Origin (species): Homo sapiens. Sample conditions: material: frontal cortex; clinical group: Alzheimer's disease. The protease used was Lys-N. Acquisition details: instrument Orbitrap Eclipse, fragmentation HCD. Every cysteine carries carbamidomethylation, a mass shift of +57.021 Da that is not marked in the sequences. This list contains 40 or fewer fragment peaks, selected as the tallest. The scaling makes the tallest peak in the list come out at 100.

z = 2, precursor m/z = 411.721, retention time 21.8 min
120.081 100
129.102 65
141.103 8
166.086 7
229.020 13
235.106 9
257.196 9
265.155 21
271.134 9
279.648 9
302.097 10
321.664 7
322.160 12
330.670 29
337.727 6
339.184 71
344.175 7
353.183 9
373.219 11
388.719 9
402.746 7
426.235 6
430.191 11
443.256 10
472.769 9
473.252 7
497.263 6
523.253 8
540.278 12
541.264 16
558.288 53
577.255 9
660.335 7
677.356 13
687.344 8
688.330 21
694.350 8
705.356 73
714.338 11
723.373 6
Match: KKGEDFV
Reliability: 95%
Modified residues: none
Chemical formula: C37H59N9O12
Bond coverage: 4 of 6
Protein: Malate dehydrogenase, mitochondrial (MDH2, P40926)
Measured neutral mass: 821.427 Da
Ions assigned: 265.155 -> y2; 257.196 -> b2; 443.256 -> b4; 558.288 -> b5; 279.648 -> b5²⁺; 705.356 -> b6; 353.183 -> b6²⁺; 426.235 -> b4-NH3; 540.278 -> b5-H2O; 541.264 -> b5-NH3; 271.134 -> b5-NH3²⁺; 687.344 -> b6-H2O; 688.330 -> b6-NH3; 344.175 -> b6-H2O²⁺; 302.097 -> internal-GED; 430.191 -> internal-KGED; 120.081 -> Imm-F